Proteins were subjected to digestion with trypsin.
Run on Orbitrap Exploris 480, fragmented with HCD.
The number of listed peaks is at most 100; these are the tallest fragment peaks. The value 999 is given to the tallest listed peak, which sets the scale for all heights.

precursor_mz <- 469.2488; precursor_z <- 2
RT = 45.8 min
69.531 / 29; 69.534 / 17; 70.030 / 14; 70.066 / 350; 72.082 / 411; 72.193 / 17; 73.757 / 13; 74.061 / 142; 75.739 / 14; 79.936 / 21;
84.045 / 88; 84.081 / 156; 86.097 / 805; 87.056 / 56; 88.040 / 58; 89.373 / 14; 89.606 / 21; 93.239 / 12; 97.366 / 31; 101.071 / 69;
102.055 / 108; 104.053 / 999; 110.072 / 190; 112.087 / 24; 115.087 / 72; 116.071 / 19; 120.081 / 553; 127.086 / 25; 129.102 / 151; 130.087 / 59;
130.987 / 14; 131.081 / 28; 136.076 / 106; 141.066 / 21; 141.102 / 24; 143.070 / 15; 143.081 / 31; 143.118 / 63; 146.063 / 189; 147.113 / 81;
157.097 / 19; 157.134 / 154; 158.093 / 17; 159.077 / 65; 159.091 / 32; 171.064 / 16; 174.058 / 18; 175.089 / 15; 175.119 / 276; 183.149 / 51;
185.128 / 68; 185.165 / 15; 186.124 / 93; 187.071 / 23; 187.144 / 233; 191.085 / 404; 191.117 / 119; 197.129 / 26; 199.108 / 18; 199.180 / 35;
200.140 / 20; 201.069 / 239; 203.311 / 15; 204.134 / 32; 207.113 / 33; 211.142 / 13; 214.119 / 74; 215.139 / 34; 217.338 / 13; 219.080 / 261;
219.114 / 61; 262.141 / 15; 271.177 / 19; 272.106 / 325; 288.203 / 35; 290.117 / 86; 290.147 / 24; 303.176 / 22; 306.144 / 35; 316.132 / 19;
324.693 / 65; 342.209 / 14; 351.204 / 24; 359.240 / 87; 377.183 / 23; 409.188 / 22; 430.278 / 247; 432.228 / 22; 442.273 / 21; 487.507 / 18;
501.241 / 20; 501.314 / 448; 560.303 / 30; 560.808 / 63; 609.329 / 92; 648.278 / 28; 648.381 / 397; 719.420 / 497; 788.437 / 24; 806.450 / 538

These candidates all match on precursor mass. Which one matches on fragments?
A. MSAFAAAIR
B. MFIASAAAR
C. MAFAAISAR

Option A, MSAFAAAIR.

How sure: 0.99
Annotation:
- y1, 175.119
- y2, 288.203
- y3, 359.240
- y4, 430.278
- y5, 501.314
- y6, 648.381
- y6^2, 324.693
- y7, 719.420
- y8, 806.450
- b2, 219.080
- b3, 290.117
- y1-17, 158.093
- y2-17, 271.177
- y8-18, 788.437
- b2-18, 201.069
- b3-18, 272.106
- a2, 191.085
- int. AA-28, 115.087
- int. SA-28, 131.081
- int. SA-18, 141.066
- int. AA, 143.081
- int. AI-28, 157.134
- int. SA, 159.077
- int. AI, 185.128
- int. AF-28, 191.117
- int. AAA, 214.119
- int. AF, 219.114
- int. SAF, 306.144
- int. SAFA, 377.183
- imm L/I, 86.097
- imm M, 104.053
- imm R-17, 112.087
- imm F, 120.081